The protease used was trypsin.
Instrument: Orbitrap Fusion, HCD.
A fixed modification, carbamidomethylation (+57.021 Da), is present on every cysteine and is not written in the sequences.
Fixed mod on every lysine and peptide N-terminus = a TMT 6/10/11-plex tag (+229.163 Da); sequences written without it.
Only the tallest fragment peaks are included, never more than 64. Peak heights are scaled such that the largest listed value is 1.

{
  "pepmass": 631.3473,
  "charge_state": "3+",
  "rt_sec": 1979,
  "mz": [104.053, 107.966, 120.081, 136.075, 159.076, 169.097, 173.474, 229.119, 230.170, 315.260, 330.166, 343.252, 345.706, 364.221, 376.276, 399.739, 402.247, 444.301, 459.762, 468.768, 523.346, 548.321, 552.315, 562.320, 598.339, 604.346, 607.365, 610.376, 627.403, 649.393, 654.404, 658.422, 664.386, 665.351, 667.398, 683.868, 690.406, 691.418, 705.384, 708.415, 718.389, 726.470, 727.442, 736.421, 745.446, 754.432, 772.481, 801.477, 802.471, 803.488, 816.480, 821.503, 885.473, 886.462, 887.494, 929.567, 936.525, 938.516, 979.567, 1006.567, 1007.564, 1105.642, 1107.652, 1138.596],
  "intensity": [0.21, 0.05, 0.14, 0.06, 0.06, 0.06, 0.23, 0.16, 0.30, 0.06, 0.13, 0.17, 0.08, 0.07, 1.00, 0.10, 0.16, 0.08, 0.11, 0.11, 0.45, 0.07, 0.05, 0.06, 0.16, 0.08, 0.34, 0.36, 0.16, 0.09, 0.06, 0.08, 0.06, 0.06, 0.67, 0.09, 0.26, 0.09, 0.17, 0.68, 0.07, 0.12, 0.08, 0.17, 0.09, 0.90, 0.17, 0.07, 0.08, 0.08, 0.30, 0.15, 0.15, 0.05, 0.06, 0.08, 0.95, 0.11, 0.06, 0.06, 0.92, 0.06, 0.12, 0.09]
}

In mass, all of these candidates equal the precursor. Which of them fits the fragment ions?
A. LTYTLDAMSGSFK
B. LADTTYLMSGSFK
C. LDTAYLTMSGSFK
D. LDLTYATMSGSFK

LTYTLDAMSGSFK (A). b and y ion matches: 14 for A, 9 for B, 9 for C and 9 for D.

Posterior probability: 99%
Fragment matches: immonium M (104.05), immonium F (120.08), immonium Y (136.08), internal-LD (229.12), cleaved tag (230.17), a1 (315.26), internal-TLD (330.17), b1 (343.25), y1 (376.28), b2 (444.30), y2 (523.35), b3 (607.37), y3 (610.38), y4-H2O (649.39), y4 (667.40), b4-H2O (690.41), b4 (708.42), y5-H2O (736.42), y5 (754.43), b5-H2O (803.49), b5 (821.50), y6 (885.47), b6 (936.53), a7 (979.57), b7 (1007.56), b8 (1138.60)